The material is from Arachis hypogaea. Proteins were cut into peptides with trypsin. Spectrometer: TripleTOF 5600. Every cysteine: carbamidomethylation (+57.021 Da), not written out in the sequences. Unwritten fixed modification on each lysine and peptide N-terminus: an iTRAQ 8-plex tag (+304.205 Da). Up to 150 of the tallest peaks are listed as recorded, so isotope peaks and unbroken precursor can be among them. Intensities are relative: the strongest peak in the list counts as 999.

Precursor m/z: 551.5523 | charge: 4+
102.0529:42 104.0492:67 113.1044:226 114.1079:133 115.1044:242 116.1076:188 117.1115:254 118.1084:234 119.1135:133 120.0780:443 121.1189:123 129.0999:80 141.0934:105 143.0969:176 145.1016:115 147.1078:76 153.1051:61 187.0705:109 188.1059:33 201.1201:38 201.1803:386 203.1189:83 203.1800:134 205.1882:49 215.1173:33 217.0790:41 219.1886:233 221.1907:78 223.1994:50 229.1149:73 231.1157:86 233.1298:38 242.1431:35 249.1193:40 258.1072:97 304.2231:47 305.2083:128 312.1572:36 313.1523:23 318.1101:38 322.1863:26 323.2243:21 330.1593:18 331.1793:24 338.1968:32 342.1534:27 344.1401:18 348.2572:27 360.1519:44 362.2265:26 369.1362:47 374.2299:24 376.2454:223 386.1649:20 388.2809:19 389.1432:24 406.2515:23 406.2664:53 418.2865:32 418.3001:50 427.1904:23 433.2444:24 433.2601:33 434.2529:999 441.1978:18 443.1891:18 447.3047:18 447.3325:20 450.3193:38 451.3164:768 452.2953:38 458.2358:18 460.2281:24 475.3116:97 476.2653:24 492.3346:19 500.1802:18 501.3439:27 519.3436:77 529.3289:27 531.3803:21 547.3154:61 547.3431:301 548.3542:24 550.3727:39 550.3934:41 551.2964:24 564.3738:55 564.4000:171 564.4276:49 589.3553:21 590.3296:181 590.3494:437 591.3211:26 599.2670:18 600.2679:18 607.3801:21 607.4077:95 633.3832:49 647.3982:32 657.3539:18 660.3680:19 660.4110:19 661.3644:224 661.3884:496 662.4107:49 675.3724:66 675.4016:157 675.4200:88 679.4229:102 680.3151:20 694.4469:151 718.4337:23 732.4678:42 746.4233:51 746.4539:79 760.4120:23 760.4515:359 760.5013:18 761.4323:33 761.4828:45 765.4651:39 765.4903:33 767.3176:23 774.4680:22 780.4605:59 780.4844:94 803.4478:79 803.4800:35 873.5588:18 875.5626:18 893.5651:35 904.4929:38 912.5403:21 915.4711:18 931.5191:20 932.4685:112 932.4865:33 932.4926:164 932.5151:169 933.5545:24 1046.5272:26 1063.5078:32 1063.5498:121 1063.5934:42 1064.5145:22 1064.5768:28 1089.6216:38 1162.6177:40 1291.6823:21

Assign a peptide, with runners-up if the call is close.
EIQAGEMVEFASGVK
P(correct): 0.99

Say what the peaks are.
b1	434.2529
y1	451.3164
b2	547.3431
reporter	117.1115
reporter	115.1044
reporter	118.1084
reporter	113.1044
reporter	116.1076
b6	932.4926
b3	675.4016
y4	694.4469
reporter	114.1079
reporter	119.1135
reporter	121.1189
b7	1063.5498
internal AGE	258.1072
y3	607.4077
b5	803.4478
a2	519.3436
a1	406.2664
b4	746.4233
b8	1162.6177
y5	765.4651
internal GEM	318.1101
a3	647.3982
b2-H2O	529.3289
b7-NH3	1046.5272
y5-H2O++	374.2299
a4	718.4337
y6	912.5403
internal QAGE	386.1649
b6-NH3	915.4711

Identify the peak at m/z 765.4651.
The peak at m/z 765.4651 is assigned to y5, which represents the last 5 residues (ASGVK), charge 1+.

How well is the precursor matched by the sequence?
Error -0.7 ppm vs. calculated m/z 551.5527.

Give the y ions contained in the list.
y1, y3, y4, y5 and y6.